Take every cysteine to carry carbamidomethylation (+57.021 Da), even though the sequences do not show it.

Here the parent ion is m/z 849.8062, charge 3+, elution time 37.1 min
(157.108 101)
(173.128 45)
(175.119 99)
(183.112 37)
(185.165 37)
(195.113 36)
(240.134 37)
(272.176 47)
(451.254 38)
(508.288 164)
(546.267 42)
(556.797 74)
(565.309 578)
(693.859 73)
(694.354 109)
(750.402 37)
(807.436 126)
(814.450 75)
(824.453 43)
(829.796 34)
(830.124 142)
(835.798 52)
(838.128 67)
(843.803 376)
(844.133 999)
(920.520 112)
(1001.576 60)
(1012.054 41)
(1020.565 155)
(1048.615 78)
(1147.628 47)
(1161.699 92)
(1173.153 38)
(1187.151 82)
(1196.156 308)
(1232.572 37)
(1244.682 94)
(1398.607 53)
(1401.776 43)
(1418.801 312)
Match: RPYEKARLDQELKIIGEYGLR, confident
Modifications: none
Bond coverage: 12 of 20
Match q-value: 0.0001
Order not shown by the fragments: Y3-E4, K5-R7, L8-D9, Q10-E11, G16-E17, Y18-L20
Explained peaks: 844.133 = prec-NH3³⁺ | 565.309 = b9²⁺ | 843.803 = prec-H2O³⁺ | 1418.801 = y12 | 1196.156 = y20²⁺ | 508.288 = y4 | 1020.565 = b17²⁺ | 807.436 = y7 | 920.520 = y8 | 694.354 = y6 | 157.108 = y1-H2O | 175.119 = y1 | 1161.699 = y10 | 1187.151 = b20²⁺ | 1048.615 = y9 | 814.450 = b13²⁺ | 556.797 = b9-NH3²⁺ | 693.859 = b11²⁺ | 1001.576 = y17²⁺ | 1147.628 = y19²⁺ | 1401.776 = y12-NH3 | 546.267 = b4 | 1012.054 = b17-NH3²⁺ | 451.254 = b7²⁺ | 750.402 = b12²⁺

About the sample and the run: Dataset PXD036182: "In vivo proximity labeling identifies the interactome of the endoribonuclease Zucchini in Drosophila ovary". The sample material stems from Drosophila melanogaster. Sample conditions: material: ovary; genotype: transgenic Zucchini-TurboID; treatment: bait: Zucchini-TurboID; extract: streptavidin-enriched biotinylated peptides. The digest was prepared with trypsin. Acquired on Orbitrap Eclipse with HCD.